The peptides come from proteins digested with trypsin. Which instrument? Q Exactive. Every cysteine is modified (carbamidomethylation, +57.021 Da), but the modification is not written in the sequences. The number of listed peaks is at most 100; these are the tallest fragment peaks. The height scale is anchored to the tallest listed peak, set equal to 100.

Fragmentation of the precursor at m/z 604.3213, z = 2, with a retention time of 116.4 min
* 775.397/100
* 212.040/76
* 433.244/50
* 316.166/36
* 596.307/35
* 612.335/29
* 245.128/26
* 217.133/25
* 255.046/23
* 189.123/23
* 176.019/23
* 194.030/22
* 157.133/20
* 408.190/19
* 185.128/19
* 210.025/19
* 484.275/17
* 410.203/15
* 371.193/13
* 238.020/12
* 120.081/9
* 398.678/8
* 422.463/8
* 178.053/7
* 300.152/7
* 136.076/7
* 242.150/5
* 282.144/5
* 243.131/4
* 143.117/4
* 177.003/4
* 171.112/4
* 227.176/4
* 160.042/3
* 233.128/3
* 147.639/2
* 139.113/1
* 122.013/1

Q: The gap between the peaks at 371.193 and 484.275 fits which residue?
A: The two peaks differ by 113.082; this matches leucine or isoleucine (L/I), residue mass 113.084.

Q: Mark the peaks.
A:
120.081  Imm-F
136.076  Imm-Y
157.133  a2+
171.112  y2-H2O+
185.128  b2+
189.123  y2+
217.133  int(PF-CO)
242.150  int(LQ)
245.128  int(PF)
282.144  int(LEG-H2O)
300.152  int(LEG)
316.166  int(PFA)
371.193  b4+
408.190  int(YPF)
433.244  y4+
484.275  b5+
596.307  y5+
612.335  b6+
775.397  b7+

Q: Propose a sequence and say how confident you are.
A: ALEGLQYPFAV [0.98]

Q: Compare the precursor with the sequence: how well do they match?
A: The mass error is -0.4 ppm, as the calculated m/z is 604.3215.

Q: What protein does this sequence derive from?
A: Nidogen-1 (NID1, P14543), residues 1146 to 1156.

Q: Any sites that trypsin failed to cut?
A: Count: 0.